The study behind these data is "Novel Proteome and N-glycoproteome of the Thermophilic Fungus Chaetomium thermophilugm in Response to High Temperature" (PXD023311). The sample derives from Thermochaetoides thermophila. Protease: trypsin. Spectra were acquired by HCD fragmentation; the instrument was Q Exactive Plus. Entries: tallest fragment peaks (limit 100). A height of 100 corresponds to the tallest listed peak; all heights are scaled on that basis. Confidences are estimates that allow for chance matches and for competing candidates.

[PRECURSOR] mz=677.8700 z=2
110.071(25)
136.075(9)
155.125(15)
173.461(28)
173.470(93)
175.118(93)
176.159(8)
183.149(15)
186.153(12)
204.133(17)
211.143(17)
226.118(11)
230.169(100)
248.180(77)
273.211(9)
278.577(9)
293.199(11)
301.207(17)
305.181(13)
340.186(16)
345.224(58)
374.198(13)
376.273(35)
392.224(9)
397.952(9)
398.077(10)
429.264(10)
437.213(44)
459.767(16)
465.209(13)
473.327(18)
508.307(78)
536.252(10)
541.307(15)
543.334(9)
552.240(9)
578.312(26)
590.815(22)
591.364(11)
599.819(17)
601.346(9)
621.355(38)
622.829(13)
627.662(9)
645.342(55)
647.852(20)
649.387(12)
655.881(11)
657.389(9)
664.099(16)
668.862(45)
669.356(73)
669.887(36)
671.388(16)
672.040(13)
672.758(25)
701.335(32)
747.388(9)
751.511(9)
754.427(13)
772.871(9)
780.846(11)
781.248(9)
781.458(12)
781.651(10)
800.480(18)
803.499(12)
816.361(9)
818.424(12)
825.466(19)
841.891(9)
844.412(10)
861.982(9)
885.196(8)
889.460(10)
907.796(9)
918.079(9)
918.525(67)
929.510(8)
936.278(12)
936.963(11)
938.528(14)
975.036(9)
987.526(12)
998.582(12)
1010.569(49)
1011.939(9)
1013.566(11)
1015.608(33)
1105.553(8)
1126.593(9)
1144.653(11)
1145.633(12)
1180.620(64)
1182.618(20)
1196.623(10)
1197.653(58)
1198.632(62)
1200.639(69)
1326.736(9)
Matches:
  [TMT6plex]-SK[TMT6plex]EDFDR (tentative)
Measured neutral mass: 1353.725 Da
Fragment assignments:
175.118 → y1
437.213 → y3
552.240 → y4
803.499 → b3
918.525 → b4
459.767 → b4^2
1180.620 → b6
590.815 → b6^2
668.862 → precursor-18^2
669.356 → precursor-17^2
230.169 → whole tag